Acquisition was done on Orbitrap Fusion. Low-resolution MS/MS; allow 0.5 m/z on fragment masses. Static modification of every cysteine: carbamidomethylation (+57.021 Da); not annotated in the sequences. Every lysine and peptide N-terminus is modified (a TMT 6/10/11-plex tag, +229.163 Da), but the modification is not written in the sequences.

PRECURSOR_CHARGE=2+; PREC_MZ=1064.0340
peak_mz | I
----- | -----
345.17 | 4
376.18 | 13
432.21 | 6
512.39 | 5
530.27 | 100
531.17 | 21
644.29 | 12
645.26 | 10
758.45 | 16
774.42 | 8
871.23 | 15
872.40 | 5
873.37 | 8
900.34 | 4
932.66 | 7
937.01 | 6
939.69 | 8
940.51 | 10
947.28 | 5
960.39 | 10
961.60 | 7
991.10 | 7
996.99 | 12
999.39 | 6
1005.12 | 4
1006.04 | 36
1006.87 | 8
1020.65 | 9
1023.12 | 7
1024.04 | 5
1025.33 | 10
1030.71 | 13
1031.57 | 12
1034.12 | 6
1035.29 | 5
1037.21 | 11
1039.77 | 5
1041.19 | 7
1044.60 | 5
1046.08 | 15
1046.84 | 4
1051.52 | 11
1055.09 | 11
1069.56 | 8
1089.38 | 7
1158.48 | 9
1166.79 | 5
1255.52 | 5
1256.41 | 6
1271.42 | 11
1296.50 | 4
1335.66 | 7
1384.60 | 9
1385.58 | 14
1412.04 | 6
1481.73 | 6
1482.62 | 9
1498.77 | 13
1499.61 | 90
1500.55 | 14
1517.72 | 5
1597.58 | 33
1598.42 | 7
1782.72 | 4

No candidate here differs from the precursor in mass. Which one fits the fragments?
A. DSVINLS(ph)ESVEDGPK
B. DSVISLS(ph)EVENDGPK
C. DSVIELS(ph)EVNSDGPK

DSVINLS(ph)ESVEDGPK, listed as A. Looking at matched b and y ions, we get 16 for A, 10 for B and 10 for C.

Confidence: 95%
Explained peaks:
345.17 b1
376.18 y1
432.21 b2
512.39 y3-H2O
530.27 y3
531.17 b3
644.29 b4
645.26 y4
758.45 b5
774.42 y5
871.23 b6
872.40 b6 isotope
873.37 y6
940.51 b7-H3PO4
960.39 y7
1055.09 prec-H2O²⁺
1069.56 b8-H3PO4
1089.38 y8
1158.48 y9-H3PO4
1255.52 b10-H3PO4
1256.41 y9
1271.42 y10-H3PO4
1335.66 b10-H2O
1384.60 b11-H3PO4
1385.58 y11-H3PO4
1482.62 b11
1498.77 y12-H3PO4
1499.61 b12-H3PO4
1500.55 b12-H3PO4 isotope
1597.58 b12
1598.42 b12 isotope
1782.72 y14